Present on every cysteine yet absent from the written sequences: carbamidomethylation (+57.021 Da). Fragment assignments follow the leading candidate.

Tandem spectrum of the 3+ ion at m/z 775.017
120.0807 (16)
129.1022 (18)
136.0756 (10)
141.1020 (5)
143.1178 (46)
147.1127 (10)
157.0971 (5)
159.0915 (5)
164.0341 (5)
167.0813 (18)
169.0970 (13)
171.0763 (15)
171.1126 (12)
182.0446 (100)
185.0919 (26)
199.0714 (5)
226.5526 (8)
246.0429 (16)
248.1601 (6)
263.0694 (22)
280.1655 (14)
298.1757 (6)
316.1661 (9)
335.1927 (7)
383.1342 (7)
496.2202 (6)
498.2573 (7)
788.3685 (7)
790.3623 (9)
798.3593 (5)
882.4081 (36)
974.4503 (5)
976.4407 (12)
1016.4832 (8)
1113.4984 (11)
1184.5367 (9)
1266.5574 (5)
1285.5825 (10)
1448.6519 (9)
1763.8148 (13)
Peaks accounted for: [(147.11, "y1 +K"), (248.16, "y2 +T"), (335.19, "y3 +S"), (498.26, "y4 +Y"), (790.36, "y6 +YE"), (976.44, "y7 +W"), (1113.50, "y8 +H"), (1184.54, "y9 +A"), (1285.58, "y10 +T"), (1448.65, "y11 +Y"), (798.36, "y12^2+ +F"), (1763.81, "y14 +PA"), (882.41, "y14^2+"), (263.07, "b2 +DM[Oxidation]"), (129.10, "y1-H2O"), (199.07, "b2-CH4SO"), (280.17, "internal PSI-H2O"), (298.18, "internal PSI"), (316.17, "internal PAF"), (120.08, "imm F"), (136.08, "imm Y")]
Interpretation: DM[Oxidation]PSIPAFYTAHWYEYSTK 99%
Mods: oxidation on M2; Formula: C109H147N23O32S; Calculated mass: 2322.0303 Da; Intensity explained: 44%; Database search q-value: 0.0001

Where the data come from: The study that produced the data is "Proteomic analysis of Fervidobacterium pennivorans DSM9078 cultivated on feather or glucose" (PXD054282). Organism: Fervidobacterium pennivorans DSM 9078. Recorded for this sample: strain: DSM 9078; genome: CP003260. Digestion enzyme: trypsin. Instrument = Orbitrap Exploris 480.